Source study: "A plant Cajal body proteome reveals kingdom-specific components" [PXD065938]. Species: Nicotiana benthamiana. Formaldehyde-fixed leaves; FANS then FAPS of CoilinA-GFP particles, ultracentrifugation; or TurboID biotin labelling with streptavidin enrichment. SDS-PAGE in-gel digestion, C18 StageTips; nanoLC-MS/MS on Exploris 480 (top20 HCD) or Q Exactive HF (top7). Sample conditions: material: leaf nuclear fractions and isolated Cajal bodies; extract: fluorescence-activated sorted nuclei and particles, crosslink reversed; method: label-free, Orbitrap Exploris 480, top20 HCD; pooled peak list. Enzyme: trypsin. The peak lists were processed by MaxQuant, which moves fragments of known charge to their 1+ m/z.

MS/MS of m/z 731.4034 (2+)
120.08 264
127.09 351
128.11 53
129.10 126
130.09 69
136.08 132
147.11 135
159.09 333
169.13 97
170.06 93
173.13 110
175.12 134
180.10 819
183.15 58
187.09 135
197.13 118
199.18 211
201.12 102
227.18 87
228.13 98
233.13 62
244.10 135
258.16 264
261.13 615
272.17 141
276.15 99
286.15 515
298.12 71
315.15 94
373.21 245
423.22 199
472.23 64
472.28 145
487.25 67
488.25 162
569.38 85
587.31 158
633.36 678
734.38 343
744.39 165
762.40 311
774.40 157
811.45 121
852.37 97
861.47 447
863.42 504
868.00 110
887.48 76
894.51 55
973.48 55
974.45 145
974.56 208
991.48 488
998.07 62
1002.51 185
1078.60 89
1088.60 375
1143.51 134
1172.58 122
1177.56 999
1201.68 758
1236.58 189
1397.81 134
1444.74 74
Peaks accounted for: y1 at 147.11, y2 at 276.15, y3 at 423.22, y5 at 633.36, y6 at 762.40, y7 at 861.47, y8 at 974.56, y9 at 1088.60, y10 at 1201.68, b2 at 261.13, b4 at 488.25, y1-H2O at 129.10, y1-NH3 at 130.09, y6-H2O at 744.39, b2-CH4SO at 197.13, a2 at 233.13, int. EPIF at 487.25, immonium F at 120.08
Leading candidate: LM(ox)LNLVEPIFEK
Conf.: 0.99
Formula: C68H112N14O19S
Monoisotopic mass: 1460.7949 Da
Precursor mass error: -1.8 ppm
Explained intensity: 35%
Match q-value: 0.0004
Observed mass: 1460.792 Da
Residues the ladder does not order: L1-M2, P8-I9